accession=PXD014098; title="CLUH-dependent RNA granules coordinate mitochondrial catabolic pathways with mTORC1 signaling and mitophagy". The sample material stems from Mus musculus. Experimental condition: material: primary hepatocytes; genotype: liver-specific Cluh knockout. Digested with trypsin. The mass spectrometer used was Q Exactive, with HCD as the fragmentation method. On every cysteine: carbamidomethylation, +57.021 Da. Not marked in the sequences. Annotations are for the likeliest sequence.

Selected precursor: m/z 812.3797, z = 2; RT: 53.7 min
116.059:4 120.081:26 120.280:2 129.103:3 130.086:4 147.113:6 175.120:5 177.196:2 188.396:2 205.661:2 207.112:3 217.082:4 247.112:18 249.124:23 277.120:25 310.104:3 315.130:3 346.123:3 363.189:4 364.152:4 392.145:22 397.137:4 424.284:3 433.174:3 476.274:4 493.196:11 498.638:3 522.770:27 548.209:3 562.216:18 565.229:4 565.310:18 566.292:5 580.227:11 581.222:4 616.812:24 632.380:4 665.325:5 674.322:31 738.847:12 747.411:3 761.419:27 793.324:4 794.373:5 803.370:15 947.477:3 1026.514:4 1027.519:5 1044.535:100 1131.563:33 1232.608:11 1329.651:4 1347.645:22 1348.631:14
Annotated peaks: 147.113 is y1 +K, 363.189 is y3 +SE, 476.274 is y4 +L, 632.380 is y5 +R, 761.419 is y6 +E, 947.477 is y8 +AD, 1044.535 is y9 +P, 522.770 is y9++, 1131.563 is y10 +S, 566.292 is y10++, 1232.608 is y11 +T, 616.812 is y11++, 1347.645 is y12 +D, 674.322 is y12++, 738.847 is y13++ +E, 277.120 is b2 +FE, 392.145 is b3 +D, 493.196 is b4 +T, 580.227 is b5 +S, 129.103 is y1-H2O, 130.086 is y1-NH3, 1026.514 is y9-H2O, 1027.519 is y9-NH3, 1329.651 is y12-H2O, 665.325 is y12-H2O++, 562.216 is b5-H2O, 249.124 is a2, 364.152 is a3, 803.370 is parent-H2O++, 217.082 is internal-DT, 346.123 is internal-EDT, 120.081 is Imm-F
Best match: FEDTSPADERLSEK
Confidence: secure, 99%
Modifications: none
Molecular formula: C68H106N18O28
Intensity explained: 82%
Bonds covered: 11 of 13
Taxon: Mus musculus
Neutral mass: 1622.745 Da